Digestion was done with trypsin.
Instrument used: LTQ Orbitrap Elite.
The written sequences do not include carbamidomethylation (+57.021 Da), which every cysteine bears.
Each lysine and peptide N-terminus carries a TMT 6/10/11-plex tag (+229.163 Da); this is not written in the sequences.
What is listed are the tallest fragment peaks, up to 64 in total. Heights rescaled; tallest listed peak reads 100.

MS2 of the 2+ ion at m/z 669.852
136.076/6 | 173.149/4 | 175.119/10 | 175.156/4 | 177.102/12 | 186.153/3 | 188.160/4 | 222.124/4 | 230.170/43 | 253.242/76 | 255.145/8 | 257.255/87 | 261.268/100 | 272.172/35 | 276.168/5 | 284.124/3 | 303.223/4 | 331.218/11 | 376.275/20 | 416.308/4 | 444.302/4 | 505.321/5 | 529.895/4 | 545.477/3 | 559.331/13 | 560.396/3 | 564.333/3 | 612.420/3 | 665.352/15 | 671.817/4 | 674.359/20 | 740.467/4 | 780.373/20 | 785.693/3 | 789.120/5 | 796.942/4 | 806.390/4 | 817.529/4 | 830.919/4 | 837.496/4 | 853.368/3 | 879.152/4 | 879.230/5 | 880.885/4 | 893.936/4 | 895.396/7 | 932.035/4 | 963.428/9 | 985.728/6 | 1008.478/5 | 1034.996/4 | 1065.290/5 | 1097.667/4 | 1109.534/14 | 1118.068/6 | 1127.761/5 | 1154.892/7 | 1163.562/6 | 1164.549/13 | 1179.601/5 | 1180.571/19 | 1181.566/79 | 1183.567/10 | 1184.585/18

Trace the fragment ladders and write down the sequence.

With a charge of 2+, the precursor at m/z 669.852 amounts to 1337.689 Da as a neutral molecule.

y ions in order from the C-terminus, measured from water plus a proton (19.018):
y1 376.275: +357.257 = K(+229.16)
y2 505.321: +129.046 = E
y3 665.352: +160.031 = C(+57.02)
y4 780.373: +115.021 = D
y5 895.396: +115.023 = D
y6 1008.478: +113.082 = L/I
MH+ minus the last y ion: 330.22 = T with the terminal +229.16

Start at 1.007 (a proton) and follow the b series from the N-terminus:
b1 331.218: +330.211 = T with the terminal +229.16
b2 444.302: +113.084 = L/I
b3 559.331: +115.029 = D
b4 674.359: +115.028 = D
b6 963.428: +289.069 = possibly C(+57.02) + E
Step from the final b ion to the whole peptide (MH+ - H2O): 357.26 = K(+229.16)

Matched to TLDDCEK, 1337.690 Da calc. Telling L from I takes more than these masses.

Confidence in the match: very high
Marked peaks: 376.275: y1 | 505.321: y2 | 665.352: y3 | 780.373: y4 | 895.396: y5 | 1008.478: y6 | 331.218: b1 | 444.302: b2 | 559.331: b3 | 674.359: b4 | 963.428: b6 | 303.223: a1 | 416.308: a2 | 230.170: whole tag